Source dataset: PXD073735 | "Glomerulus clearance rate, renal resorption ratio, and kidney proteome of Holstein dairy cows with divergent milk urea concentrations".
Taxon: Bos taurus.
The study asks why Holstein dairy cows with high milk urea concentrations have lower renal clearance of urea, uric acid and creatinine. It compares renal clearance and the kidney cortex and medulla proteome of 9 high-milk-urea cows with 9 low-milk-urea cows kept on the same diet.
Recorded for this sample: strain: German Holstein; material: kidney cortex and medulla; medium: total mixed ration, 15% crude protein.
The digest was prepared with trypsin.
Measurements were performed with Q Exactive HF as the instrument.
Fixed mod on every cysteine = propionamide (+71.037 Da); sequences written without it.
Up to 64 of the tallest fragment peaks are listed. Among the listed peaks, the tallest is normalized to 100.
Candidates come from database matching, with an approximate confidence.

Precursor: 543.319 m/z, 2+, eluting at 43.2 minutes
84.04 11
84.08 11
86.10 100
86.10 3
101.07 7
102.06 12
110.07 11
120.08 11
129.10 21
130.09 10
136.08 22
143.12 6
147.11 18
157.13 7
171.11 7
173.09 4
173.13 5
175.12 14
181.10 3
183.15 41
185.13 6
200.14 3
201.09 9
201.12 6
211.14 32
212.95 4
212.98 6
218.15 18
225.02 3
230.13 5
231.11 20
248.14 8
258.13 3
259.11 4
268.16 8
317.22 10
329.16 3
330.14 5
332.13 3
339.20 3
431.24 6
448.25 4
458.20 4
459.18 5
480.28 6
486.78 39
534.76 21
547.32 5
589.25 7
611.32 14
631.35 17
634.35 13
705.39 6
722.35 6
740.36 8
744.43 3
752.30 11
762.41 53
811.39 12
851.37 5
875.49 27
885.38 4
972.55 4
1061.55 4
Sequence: LPLGASVSSVR
Est. probability: 99%
Next best: n/a
Modifications: none
Monoisotopic mass: 1084.6241 Da
Intensity explained: 47%
Source protein: SEC23-interacting protein (SEC23IP, A0AAA9TNE8)
Stretches of unproven order: S8-V10
Peak labels:
mz,ion
86.10,Imm-L/I
143.12,int LG-CO
171.11,int LG
175.12,y1
183.15,a2
211.14,b2
268.16,int PLG
339.20,int PLGA
448.25,y4
486.78,y10²⁺
547.32,y5
634.35,y6
705.39,y7
762.41,y8
875.49,y9
972.55,y10
Likely interfering peptide: QFAEMYVAK (2+, m/z 543.77): y1 147.11, y2 218.15, y3 317.22, y4 480.28, y5 611.32, y6 740.36